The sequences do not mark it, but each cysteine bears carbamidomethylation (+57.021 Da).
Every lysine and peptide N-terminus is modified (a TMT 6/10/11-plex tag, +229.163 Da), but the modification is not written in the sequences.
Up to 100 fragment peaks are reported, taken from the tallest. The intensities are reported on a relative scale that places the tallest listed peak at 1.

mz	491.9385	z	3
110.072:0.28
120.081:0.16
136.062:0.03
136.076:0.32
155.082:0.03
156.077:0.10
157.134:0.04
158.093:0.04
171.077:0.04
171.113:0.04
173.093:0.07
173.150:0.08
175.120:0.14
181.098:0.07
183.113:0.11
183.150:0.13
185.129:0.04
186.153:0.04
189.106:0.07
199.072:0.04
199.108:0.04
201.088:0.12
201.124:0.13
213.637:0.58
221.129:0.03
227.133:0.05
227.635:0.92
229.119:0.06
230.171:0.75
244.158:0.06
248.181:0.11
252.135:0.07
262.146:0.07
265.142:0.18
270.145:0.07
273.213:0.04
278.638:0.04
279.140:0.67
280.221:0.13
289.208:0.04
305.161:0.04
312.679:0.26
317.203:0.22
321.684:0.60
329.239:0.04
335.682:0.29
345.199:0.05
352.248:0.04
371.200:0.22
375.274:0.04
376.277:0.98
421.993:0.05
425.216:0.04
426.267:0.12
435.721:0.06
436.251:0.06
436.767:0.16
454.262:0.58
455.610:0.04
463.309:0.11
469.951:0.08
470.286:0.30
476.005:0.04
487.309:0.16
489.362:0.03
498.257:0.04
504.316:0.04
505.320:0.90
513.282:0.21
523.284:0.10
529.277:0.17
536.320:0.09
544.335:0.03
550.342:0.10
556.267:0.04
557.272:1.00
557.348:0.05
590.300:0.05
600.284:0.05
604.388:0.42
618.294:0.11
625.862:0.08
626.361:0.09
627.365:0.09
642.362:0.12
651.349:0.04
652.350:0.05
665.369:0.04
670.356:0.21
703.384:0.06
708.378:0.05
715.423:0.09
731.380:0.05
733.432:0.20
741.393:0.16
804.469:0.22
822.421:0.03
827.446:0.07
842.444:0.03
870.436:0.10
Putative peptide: SHSEAEQ(deam)VK
Confidence in the match: moderate
Close rivals: SHSEAEVQ(deam)K, very weak
The order of two neighbouring residues is in doubt.
Precursor neutral mass: 1472.794 Da
Annotated peaks for the leading candidate:
376.28: y(1)
604.39: y(3)
733.43: y(4)
804.47: y(5)
317.20: b(1)
454.26: b(2)
227.64: b(2)²⁺
715.42: y(4)-H2O
436.25: b(2)-H2O
523.28: b(3)-H2O
262.15: b(3)-H2O²⁺
289.21: a(1)
426.27: a(2)
110.07: imm H
230.17: tag ion

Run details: The sample was sourced from Mus musculus. Sample details: strain: C57BL/6J; material: pancreatic islets.